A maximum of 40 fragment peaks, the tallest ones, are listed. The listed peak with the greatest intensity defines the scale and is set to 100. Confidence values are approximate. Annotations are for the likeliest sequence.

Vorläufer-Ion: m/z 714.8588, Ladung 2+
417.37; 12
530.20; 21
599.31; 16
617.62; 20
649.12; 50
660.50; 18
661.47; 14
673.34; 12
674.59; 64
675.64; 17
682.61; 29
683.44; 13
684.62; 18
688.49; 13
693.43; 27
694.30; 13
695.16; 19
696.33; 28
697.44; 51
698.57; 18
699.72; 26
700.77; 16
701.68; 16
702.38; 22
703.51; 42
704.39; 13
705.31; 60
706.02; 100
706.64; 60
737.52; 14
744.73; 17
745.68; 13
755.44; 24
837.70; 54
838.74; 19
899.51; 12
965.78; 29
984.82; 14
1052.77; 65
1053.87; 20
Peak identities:
417.37: y3 +IER
617.62: y5 +SL
674.59: y6 +G
837.70: y7 +Y
965.78: y8 +Q
1052.77: y9 +S
755.44: b7
899.51: b9 +GS
737.52: b7-18
706.02: parent-18^2
675.64: y6 M+1
838.74: y7 M+1
1053.87: y9 M+1
ID: FSAASQYGSLIER
Assignment confidence: firm, 99%
Modifications: none
Intensity explained: 41%
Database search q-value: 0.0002
Observed mass: 1427.703 Da

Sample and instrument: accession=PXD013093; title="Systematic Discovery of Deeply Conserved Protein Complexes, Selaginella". Sample organism: Selaginella moellendorffii. Experimental condition: run type: fraction series; material: green tissue; extract: native protein extract, size exclusion chromatography; fraction: SEC fraction 23. The proteins underwent trypsin digestion. The instrument used was Orbitrap Fusion Lumos. Fragments were measured at unit resolution, so match them within 0.5 m/z.